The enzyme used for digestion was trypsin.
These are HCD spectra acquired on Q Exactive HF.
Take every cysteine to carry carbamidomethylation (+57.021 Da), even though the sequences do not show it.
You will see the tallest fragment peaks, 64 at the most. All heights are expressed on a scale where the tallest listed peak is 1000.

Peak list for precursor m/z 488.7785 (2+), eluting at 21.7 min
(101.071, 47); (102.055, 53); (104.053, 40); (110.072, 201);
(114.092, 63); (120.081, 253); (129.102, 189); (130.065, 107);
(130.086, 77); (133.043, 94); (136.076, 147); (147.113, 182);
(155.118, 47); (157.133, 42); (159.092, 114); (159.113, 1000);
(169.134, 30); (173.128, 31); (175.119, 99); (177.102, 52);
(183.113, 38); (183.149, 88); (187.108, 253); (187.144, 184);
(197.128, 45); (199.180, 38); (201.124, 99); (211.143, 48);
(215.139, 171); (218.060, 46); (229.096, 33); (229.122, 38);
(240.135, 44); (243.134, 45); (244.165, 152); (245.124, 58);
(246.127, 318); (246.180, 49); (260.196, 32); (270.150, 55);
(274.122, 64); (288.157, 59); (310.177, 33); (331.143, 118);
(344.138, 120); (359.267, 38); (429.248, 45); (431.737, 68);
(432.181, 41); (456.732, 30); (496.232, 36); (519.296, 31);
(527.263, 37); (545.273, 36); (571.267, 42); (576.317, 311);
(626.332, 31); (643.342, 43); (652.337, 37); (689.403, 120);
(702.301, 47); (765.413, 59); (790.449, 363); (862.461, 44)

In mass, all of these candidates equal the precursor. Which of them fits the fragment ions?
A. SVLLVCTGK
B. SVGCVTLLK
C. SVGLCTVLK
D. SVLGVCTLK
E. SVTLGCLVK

E
Matched b and y ion counts: 3 for A, 4 for B, 5 for C, 4 for D and 9 for E.

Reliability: 99%
Labelled peaks:
159.113: a2
790.449: y7
576.317: y5
187.108: b2
129.102: y1-H2O
147.113: y1
689.403: y6
331.143: int LGC
133.043: immonium C(cam)
130.086: y1-NH3
288.157: b3
246.180: y2
359.267: y3
519.296: y4